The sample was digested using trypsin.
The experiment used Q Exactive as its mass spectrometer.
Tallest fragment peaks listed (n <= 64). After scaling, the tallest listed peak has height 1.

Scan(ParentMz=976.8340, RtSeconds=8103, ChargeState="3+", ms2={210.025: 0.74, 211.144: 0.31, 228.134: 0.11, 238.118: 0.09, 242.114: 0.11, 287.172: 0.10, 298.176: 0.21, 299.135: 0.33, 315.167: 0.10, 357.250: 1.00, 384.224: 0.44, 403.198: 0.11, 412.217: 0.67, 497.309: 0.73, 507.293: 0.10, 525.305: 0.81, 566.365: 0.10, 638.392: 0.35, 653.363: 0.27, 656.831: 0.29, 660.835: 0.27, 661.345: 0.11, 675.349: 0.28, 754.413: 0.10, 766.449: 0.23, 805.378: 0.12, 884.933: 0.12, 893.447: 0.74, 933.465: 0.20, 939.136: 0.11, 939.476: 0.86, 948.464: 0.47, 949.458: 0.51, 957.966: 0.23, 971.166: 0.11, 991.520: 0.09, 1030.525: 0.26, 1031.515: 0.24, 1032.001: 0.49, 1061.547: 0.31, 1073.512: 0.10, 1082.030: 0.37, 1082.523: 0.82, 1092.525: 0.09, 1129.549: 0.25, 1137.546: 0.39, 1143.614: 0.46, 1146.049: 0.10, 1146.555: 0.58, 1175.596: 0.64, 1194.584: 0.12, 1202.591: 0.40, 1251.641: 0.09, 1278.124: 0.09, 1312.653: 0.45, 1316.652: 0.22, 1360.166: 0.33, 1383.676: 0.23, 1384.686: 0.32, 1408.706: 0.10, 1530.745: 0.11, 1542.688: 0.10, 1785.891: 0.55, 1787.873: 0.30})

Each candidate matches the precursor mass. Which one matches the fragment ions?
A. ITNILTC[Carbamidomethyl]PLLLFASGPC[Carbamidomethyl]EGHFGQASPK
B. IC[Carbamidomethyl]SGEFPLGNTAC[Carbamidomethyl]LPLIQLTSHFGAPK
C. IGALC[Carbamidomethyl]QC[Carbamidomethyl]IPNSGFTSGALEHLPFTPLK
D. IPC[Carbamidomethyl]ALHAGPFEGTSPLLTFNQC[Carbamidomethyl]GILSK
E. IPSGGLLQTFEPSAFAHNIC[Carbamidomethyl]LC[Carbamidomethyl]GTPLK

E

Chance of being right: 99%
Matched peaks:
211.144	b2+
228.134	int. NI
242.114	int. PSG
298.176	b3+
299.135	int. PSGG
315.167	int. SGGL
357.250	y3+
384.224	a5+
403.198	int. PSAF
412.217	b5+
497.309	y5-H2O+
507.293	b6-H2O+
525.305	b6+
638.392	b7+
656.831	y11++
675.349	y6+
766.449	b8+
884.933	y16-NH3++
893.447	y16++
939.136	y26+++
948.464	y8+
949.458	y17-NH3++
957.966	y17++
971.166	p-NH3+++
1031.515	y18++
1061.547	y9+
1073.512	y19-NH3++
1082.030	y19++
1082.523	y19++ M+1
1137.546	y20-NH3++
1143.614	b11+
1146.049	y20++
1175.596	y10+
1202.591	y21++
1278.124	b24-NH3++
1312.653	y11+
1383.676	y12+
1384.686	y12+ M+1
1530.745	y13+
1785.891	y16+